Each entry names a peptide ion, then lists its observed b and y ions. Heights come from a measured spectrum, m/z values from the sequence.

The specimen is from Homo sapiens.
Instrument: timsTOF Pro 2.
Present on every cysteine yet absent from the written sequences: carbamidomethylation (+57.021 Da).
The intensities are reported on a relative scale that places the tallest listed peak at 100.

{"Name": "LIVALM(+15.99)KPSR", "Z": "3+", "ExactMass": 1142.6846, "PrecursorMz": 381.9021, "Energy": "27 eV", "peakList": {"244.153": [11, "y4^2"], "359.204": [94, "y3"], "487.299": [100, "y4"], "634.334": [65, "y5"], "747.418": [48, "y6"]}}

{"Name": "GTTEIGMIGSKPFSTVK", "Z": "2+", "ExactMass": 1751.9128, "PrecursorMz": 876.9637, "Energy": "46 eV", "peakList": {"260.124": [79, "b3"], "389.167": [64, "b4"], "502.251": [100, "b5"], "559.272": [65, "b6"], "581.329": [86, "y5"], "678.382": [52, "y6"], "690.313": [46, "b7"], "803.397": [55, "b8"], "806.477": [43, "y7"], "860.418": [47, "b9"], "893.509": [45, "y8"], "947.450": [80, "b10"], "950.531": [72, "y9"], "1063.615": [8, "y10"], "1075.545": [18, "b11"], "1194.655": [53, "y11"], "1251.677": [38, "y12"], "1364.761": [47, "y13"], "1507.746": [56, "b15"]}}

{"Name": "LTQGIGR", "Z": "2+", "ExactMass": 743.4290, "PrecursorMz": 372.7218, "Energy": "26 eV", "peakList": {"215.139": [9, "b2"], "343.198": [10, "b3"], "402.246": [2, "y4"], "513.303": [4, "b5"], "530.305": [68, "y5"], "631.352": [100, "y6"]}}

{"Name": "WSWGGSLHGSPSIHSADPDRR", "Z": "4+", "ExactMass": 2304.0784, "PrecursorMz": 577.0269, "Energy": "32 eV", "peakList": {"331.220": [38, "y2"], "543.300": [47, "y4"], "697.842": [100, "y13^2"], "766.372": [51, "y14^2"], "816.396": [23, "y7"], "923.451": [52, "y18^2"], "953.455": [5, "y8"]}}

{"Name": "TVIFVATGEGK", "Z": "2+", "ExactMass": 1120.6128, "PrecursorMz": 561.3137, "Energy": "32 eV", "peakList": {"314.207": [17, "b3"], "333.177": [36, "y3"], "390.198": [41, "y4"], "461.276": [32, "b4"], "491.246": [24, "y5"], "562.283": [43, "y6"], "661.352": [41, "y7"], "808.420": [94, "y8"], "921.504": [100, "y9"], "1020.572": [36, "y10"]}}

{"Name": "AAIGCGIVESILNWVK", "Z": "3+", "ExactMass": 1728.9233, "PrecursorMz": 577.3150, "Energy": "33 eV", "peakList": {"313.187": [46, "b4"], "432.261": [42, "y3"], "473.218": [40, "b5"], "530.239": [37, "b6"], "544.311": [34, "y9^2"], "546.303": [48, "y4"], "643.323": [34, "b7"], "659.388": [47, "y5"], "709.379": [63, "y12^2"], "742.392": [48, "b8"], "772.472": [33, "y6"], "859.504": [100, "y7"], "871.434": [25, "b9"], "958.466": [47, "b10"], "988.546": [44, "y8"], "1087.615": [31, "y9"]}}

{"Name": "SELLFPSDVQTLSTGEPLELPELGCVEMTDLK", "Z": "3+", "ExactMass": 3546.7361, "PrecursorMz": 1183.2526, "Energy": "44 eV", "peakList": {"443.250": [48, "b4"], "590.318": [17, "b5"], "607.312": [14, "y5"], "687.371": [39, "b6"], "696.331": [100, "y12^2"], "736.355": [34, "y6"], "752.873": [64, "y13^2"], "835.423": [40, "y7"], "922.463": [59, "y16^2"], "988.499": [19, "b9"], "995.454": [28, "y8"], "1015.495": [59, "y18^2"], "1052.475": [54, "y9"], "1116.557": [30, "b10"], "1217.605": [37, "b11"], "1417.721": [51, "b13"]}}

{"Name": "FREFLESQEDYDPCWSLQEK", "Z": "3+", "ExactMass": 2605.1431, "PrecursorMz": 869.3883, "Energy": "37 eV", "peakList": {"404.214": [51, "y3"], "433.219": [35, "b3"], "455.227": [67, "b7^2"], "517.298": [32, "y4"], "524.250": [37, "y8^2"], "580.288": [76, "b4"], "581.763": [100, "y9^2"], "583.777": [86, "b9^2"], "604.330": [35, "y5"], "641.291": [50, "b10^2"], "663.295": [78, "y10^2"], "693.372": [62, "b5"], "722.823": [59, "b11^2"], "780.336": [67, "b12^2"], "790.409": [68, "y6"], "822.414": [51, "b6"], "908.878": [59, "b14^2"], "909.446": [52, "b7"], "950.440": [48, "y7"], "1001.917": [66, "b15^2"], "1037.505": [52, "b8"], "1045.433": [44, "b16^2"], "1047.493": [53, "y8"], "1101.975": [30, "b17^2"], "1162.520": [38, "y9"], "1166.005": [14, "b18^2"], "1166.548": [48, "b9"], "1281.575": [32, "b10"], "1325.583": [32, "y10"], "1444.638": [6, "b11"], "1559.665": [70, "b12"], "1569.653": [31, "y12"]}}

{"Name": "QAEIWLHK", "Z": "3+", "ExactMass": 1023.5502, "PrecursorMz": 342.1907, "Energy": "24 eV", "peakList": {"147.113": [7, "y1"], "284.172": [31, "y2"], "348.713": [7, "y5^2"], "397.256": [63, "y3"], "583.335": [100, "y4"], "696.419": [40, "y5"], "825.462": [53, "y6"]}}

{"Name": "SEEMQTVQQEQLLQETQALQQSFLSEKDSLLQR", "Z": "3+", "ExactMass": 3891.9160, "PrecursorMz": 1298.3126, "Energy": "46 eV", "peakList": {"346.124": [82, "b3"], "416.262": [44, "y3"], "477.165": [21, "b4"], "605.224": [62, "b5"], "668.367": [42, "y11^2"], "706.271": [95, "b6"], "711.883": [54, "y12^2"], "731.405": [35, "y6"], "775.912": [45, "y13^2"], "805.340": [71, "b7"], "839.942": [63, "y14^2"], "859.500": [29, "y7"], "896.484": [81, "y15^2"], "933.398": [68, "b8"], "996.031": [100, "y17^2"], "1046.555": [52, "y18^2"], "1061.457": [40, "b9"], "1075.574": [16, "y9"], "1111.077": [69, "y19^2"], "1175.106": [31, "y20^2"], "1188.658": [56, "y10"], "1190.499": [7, "b10"], "1231.648": [44, "y21^2"], "1288.190": [32, "y22^2"], "1318.558": [7, "b11"], "1352.219": [58, "y23^2"], "1431.642": [49, "b12"], "1480.770": [35, "y25^2"], "1544.726": [51, "b13"], "1544.799": [22, "y26^2"], "1672.785": [16, "b14"]}}

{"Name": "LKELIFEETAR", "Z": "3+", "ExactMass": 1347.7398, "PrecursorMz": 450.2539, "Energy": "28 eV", "peakList": {"347.204": [26, "y3"], "371.229": [12, "b3"], "476.246": [36, "y4"], "484.313": [10, "b4"], "554.288": [21, "y9^2"], "597.397": [17, "b5"], "605.289": [100, "y5"], "744.465": [33, "b6"], "752.357": [29, "y6"], "865.441": [11, "y7"], "873.508": [13, "b7"], "1107.568": [22, "y9"]}}

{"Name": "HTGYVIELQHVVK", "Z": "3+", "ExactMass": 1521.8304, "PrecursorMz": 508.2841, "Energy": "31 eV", "peakList": {"239.114": [22, "b2"], "296.135": [43, "b3"], "336.179": [51, "b6^2"], "362.229": [33, "y6^2"], "400.701": [40, "b7^2"], "426.751": [40, "y7^2"], "459.199": [100, "b4"], "482.309": [24, "y4"], "483.293": [48, "y8^2"], "532.827": [23, "y9^2"], "558.267": [67, "b5"], "589.801": [57, "b10^2"], "610.367": [22, "y5"], "639.336": [35, "b11^2"], "671.351": [71, "b6"], "688.870": [30, "b12^2"], "723.451": [42, "y6"], "800.394": [36, "b7"], "852.494": [37, "y7"], "913.478": [31, "b8"], "965.578": [36, "y8"], "1041.536": [25, "b9"], "1064.646": [12, "y9"]}}

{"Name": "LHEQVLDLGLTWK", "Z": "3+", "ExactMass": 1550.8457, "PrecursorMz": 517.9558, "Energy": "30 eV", "peakList": {"333.192": [45, "y2"], "434.240": [18, "y3"], "508.251": [36, "b4"], "547.324": [34, "y4"], "604.345": [60, "y5"], "607.320": [100, "b5"], "610.338": [4, "b11^2"], "717.429": [32, "y6"], "832.456": [27, "y7"], "835.431": [27, "b7"], "945.540": [34, "y8"]}}